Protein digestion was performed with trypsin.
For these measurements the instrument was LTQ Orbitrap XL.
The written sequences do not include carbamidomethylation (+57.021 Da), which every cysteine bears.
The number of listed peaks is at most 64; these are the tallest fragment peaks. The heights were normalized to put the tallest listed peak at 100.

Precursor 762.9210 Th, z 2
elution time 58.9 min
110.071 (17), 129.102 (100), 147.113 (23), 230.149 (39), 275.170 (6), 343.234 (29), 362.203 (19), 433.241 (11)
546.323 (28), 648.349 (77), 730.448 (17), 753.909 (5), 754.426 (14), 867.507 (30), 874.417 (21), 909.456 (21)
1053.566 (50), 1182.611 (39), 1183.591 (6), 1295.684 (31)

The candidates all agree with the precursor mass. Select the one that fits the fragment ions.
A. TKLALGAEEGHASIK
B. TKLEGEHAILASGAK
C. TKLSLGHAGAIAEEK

B

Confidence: 0.99
Peaks accounted for:
ion	m/z
immonium H	110.07
y1-H2O	129.10
y1	147.11
b2	230.15
y3	275.17
b3	343.23
y4	362.20
y5	433.24
y6	546.32
y13(2+)	648.35
y8	730.45
p-H2O(2+)	753.91
y9	867.51
y11	1053.57
y12	1182.61
y13	1295.68